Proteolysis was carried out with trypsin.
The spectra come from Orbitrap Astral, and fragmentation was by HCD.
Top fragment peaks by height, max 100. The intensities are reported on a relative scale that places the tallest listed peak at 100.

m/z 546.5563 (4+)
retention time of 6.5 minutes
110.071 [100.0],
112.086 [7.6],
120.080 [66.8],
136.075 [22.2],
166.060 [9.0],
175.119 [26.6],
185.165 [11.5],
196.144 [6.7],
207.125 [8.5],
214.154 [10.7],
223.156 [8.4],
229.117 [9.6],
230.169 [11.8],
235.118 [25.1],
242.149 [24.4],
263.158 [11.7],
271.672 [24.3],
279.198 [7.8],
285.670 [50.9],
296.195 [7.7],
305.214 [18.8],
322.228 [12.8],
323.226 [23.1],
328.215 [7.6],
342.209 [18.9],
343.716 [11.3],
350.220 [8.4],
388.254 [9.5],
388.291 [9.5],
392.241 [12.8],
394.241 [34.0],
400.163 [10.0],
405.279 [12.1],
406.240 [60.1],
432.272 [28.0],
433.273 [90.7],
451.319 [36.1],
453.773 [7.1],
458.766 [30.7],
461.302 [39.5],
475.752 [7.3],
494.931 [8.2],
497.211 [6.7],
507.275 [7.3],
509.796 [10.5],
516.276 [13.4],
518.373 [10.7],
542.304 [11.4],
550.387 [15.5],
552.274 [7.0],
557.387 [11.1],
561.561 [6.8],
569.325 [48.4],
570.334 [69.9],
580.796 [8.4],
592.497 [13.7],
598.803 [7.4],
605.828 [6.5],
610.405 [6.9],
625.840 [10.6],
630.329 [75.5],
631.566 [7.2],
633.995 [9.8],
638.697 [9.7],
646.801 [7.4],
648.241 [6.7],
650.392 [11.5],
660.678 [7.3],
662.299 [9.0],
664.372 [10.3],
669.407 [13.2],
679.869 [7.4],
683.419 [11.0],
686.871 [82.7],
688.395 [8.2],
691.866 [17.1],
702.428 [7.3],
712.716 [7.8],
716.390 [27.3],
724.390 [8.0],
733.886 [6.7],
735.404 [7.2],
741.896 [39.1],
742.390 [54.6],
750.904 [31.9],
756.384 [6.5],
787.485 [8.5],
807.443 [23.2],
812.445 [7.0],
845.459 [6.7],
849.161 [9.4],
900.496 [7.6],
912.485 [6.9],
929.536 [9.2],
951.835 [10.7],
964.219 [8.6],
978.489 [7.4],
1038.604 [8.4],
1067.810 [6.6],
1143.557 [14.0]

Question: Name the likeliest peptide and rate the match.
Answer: [+304.2071]-QHLQLVEDETELLRR, probability 99%

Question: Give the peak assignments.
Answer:
- 110.071: Imm-H
- 112.086: Imm-R-NH3
- 175.119: y1
- 214.154: int(LQ-CO)
- 229.117: int(VE)
- 242.149: int(LQ)
- 279.198: y4++
- 285.670: b2++
- 305.214: intact tag
- 342.209: b3++
- 343.716: y5++
- 394.241: y6++
- 405.279: a1
- 406.240: b4++
- 433.273: b1
- 453.773: b5-H2O++
- 458.766: y7++
- 507.275: y8-H2O++
- 516.276: y8++
- 542.304: p-NH3++++
- 557.387: y4
- 570.334: b2
- 580.796: y9++
- 625.840: b8-NH3++
- 630.329: y10++
- 669.407: y5-NH3
- 683.419: b3
- 686.871: y11++
- 741.896: y12-H2O++
- 742.390: y12-NH3++
- 750.904: y12++
- 787.485: y6
- 807.443: y13++
- 1143.557: y9-NH3

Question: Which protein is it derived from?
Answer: Microtubule cross-linking factor 3 (MTCL3, Q5TF21), residues 647 to 661.